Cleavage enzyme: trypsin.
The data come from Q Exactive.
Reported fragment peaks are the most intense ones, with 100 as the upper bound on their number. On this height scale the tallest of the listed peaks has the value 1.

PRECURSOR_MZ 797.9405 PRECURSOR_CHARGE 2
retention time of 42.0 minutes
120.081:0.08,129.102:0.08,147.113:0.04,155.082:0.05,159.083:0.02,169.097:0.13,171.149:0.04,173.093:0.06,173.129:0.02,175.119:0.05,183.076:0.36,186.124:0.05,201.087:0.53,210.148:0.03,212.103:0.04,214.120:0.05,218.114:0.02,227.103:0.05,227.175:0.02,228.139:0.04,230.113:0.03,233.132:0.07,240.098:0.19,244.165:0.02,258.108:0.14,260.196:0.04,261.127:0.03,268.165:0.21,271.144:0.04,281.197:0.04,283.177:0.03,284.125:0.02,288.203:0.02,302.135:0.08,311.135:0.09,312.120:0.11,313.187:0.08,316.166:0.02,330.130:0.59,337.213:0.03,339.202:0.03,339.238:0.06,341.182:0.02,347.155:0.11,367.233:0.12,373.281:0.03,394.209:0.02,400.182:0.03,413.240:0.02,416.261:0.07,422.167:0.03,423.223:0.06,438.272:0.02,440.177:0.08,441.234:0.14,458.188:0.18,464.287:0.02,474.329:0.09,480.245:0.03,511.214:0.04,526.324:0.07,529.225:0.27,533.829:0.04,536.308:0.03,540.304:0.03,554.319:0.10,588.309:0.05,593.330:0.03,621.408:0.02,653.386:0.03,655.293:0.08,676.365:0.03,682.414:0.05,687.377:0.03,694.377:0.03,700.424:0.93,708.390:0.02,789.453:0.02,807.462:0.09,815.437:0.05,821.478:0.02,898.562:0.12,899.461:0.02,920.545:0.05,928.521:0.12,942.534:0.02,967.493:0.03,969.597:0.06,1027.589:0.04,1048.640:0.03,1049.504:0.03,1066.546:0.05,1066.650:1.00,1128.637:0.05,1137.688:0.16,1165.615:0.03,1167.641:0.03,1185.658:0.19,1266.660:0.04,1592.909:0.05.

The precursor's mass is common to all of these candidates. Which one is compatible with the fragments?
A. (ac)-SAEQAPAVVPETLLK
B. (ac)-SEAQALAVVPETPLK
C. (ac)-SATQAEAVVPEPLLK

A
Tally of matched b and y ions: 14 for A, 8 for B and 6 for C.

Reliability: 0.99
Peaks accounted for: 1066.650 = y10 | 700.424 = y6 | 330.130 = b3 | 201.087 = b2 | 183.076 = b2-H2O | 529.225 = b5 | 268.165 = internal PAV | 240.098 = internal EQ-H2O | 458.188 = b4 | 1137.688 = y11 | 258.108 = internal EQ | 441.234 = internal PETL | 169.097 = internal AP | 898.562 = y8 | 367.233 = internal PAVV | 312.120 = b3-H2O | 554.319 = internal PETLL | 474.329 = y4 | 440.177 = b4-H2O | 129.102 = y1-H2O | 302.135 = a3 | 969.597 = y9 | 173.093 = a2 | 682.414 = y6-H2O | 227.103 = internal PE | 511.214 = b5-H2O | 260.196 = y2 | 533.829 = y10(2+) | 147.113 = y1 | 339.202 = internal APAV | 400.182 = internal AEQA | 373.281 = y3 | 1048.640 = y10-H2O | 227.175 = internal LL | 464.287 = internal PAVVP
Likely also present: AGTVTVDVTSAIGEFK (2+, m/z 797.92): 230.113 = b3 | 423.223 = y3 | 480.245 = y4 | 593.330 = y5 | 1066.546 = y10 | 1165.615 = y11 | 1266.660 = y12